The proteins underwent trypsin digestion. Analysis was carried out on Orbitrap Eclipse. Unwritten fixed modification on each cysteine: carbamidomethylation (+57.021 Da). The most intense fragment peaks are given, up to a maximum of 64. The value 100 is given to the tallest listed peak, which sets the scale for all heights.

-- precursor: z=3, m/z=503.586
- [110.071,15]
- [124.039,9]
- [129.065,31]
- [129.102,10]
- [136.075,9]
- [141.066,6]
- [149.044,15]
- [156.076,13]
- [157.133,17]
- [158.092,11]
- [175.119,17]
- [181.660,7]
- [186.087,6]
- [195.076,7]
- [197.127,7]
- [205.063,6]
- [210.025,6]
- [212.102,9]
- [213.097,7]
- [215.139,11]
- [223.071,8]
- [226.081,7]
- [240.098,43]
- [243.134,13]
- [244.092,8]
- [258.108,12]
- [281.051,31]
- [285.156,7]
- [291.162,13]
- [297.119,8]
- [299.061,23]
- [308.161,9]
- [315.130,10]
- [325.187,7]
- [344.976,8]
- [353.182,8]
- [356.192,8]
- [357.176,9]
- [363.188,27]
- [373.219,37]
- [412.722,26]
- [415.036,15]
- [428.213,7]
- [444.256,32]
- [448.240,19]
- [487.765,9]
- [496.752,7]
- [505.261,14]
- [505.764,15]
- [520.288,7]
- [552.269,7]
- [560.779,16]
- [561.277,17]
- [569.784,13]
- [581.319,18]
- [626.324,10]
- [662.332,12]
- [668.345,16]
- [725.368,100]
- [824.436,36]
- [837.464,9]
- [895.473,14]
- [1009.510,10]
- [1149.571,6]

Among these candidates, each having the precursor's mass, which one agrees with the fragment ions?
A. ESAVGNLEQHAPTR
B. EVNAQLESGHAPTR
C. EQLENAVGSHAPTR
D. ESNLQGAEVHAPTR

C, namely EQLENAVGSHAPTR. Match counts for b and y ions: 5 for A, 7 for B, 17 for C and 5 for D.

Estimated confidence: 99%
Peak identities: 110.071 imm. H; 158.092 y1-NH3; 175.119 y1; 186.087 internal NA; 215.139 internal LE-CO; 226.081 internal EN-H2O; 240.098 b2-H2O; 243.134 internal LE; 244.092 internal EN; 258.108 b2; 285.156 internal NAV; 291.162 y5 2+; 297.119 internal ENA-H2O; 315.130 internal ENA; 353.182 b3-H2O; 356.192 y3-NH3; 357.176 internal LEN; 363.188 y7 2+; 373.219 y3; 412.722 y8 2+; 428.213 internal LENA; 444.256 y4; 448.240 y9 2+; 496.752 y10-NH3 2+; 505.261 y10 2+; 505.764 y10 2+ isotope; 560.779 y11-H2O 2+; 561.277 y11-H2O 2+ isotope; 569.784 y11 2+; 581.319 y5; 626.324 y12 2+; 668.345 y6; 725.368 y7; 824.436 y8; 895.473 y9; 1009.510 y10